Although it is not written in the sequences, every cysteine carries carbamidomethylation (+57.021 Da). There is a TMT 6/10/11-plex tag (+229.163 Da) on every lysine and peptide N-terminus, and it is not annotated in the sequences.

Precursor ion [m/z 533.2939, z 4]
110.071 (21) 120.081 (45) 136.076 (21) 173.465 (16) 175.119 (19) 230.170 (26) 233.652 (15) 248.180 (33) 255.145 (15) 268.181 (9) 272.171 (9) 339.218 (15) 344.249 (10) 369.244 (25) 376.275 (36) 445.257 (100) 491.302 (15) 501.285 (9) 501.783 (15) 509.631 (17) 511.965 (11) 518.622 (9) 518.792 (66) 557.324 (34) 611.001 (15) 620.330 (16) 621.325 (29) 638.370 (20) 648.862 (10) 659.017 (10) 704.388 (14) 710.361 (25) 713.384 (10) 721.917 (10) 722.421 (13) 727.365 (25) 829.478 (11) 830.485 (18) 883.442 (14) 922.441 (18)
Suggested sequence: RPPPPDFPPPRDPYPR - 90%
Calculated mass: 2129.1373 Da
Error: +4.3 ppm
Organism: Chaetomium thermophilum
Observed mass: 2129.146 Da
Residues whose order the peaks leave open: R1-P4, P5-D6, P8-Y14
Fragment annotation: F immonium at 120.08, Y immonium at 136.08, y1 at 175.12, cleaved tag at 230.17, b2-NH3++ at 233.65, y2-NH3 at 255.15, y2 at 272.17, b4++ at 339.22, b6++ at 445.26, b7++ at 518.79, b14+++ at 620.33, y10++ at 621.33, y12++ at 727.37, y7-NH3 at 883.44

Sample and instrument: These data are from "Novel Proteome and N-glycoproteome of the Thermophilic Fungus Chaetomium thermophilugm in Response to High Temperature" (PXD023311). The sample was obtained from Thermochaetoides thermophila. The sample: strain: CGMCC 3.17990; material: mycelium; medium: CCM medium; time: 3 days growth; temperature: 30, 50 and 55 °C mixed in one TMT set; fraction: 13. The proteins were cleaved with trypsin. Measured on Q Exactive Plus (HCD).